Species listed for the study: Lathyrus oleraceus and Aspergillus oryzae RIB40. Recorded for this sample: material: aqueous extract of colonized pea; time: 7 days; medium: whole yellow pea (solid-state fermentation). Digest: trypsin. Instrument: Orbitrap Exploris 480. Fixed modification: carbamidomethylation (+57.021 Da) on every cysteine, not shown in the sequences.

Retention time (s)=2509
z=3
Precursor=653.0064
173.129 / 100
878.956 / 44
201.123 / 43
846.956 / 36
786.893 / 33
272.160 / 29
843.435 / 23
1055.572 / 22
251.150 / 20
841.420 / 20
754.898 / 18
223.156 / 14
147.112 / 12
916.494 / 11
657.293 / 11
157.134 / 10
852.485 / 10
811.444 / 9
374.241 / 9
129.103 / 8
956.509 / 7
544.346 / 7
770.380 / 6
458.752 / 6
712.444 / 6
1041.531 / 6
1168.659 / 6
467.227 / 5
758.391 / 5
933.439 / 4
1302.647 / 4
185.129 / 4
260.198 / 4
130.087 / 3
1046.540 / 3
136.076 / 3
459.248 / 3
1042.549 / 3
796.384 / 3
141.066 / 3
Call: SIAIGGRPSSDPM[Oxidation]QGIGGIK
Assignment confidence: 0.99
Modifications: oxidation on M13
Formula: C82H141N25O28S
Theoretical neutral mass: 1956.0099 Da
Precursor error: -6.4 ppm
Explained intensity: 72%
Protein: DNA, SC111 (AO090701000579, Q2U842)
Taxon: Aspergillus oryzae
Neutral mass: 1955.997 Da
Stretches of unproven order: S1-I2, G6-R7, P8-D11, P12-Q14, G15-I16
Peaks accounted for: a2+ = 173.129, y18++ = 878.956, b2+ = 201.123, y18-CH4SO++ = 846.956, y16++ = 786.893, b3+ = 272.160, y17++ = 843.435, y16-CH4SO++ = 754.898, y1+ = 147.112, y9+ = 916.494, int. IA-CO = 157.134, y4+ = 374.241, y1-H2O+ = 129.103, y6+ = 544.346, y9++ = 458.752, b11+ = 1041.531, y15++ = 758.391, y13+ = 1302.647, int. IA = 185.129, y2+ = 260.198, y1-NH3+ = 130.087
Likely interfering peptide: HLVDEPQNLIK [z=2] - b2+ = 251.150, b8+ = 933.439, y8+ = 956.509, y9+ = 1055.572, y10+ = 1168.659